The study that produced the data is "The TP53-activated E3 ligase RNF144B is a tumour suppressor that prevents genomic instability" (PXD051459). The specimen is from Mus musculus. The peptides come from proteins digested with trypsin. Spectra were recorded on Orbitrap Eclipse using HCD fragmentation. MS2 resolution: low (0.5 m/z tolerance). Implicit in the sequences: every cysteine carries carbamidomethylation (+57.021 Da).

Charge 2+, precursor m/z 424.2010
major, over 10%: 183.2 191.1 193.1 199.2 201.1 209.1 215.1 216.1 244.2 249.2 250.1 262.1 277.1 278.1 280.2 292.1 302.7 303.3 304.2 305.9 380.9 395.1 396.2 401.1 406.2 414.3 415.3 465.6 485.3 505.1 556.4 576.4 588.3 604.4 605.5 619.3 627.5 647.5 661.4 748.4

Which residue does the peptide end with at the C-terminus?
D, that is, aspartate.

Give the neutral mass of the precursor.
846.387 Da, where the mass equals 2 times (m/z − 1.00728).

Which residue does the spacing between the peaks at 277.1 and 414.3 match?
The difference is 137.2, which corresponds to histidine (H), residue mass 137.1.

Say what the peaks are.
191.1 (y2), 292.1 (y3), 277.1 (b2), 414.3 (b3), 485.3 (b4), 556.4 (b5), 249.2 (a2), 415.3 (precursor-H2O++)

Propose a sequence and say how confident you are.
YLHAATGD, 0.98

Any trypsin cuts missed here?
Missed sites: 0.

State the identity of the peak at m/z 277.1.
Identity of m/z 277.1: b2 - the first 2 residues (YL), charge 1+.

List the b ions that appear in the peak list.
b2, b3, b4 and b5.

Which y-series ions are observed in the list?
y2 and y3.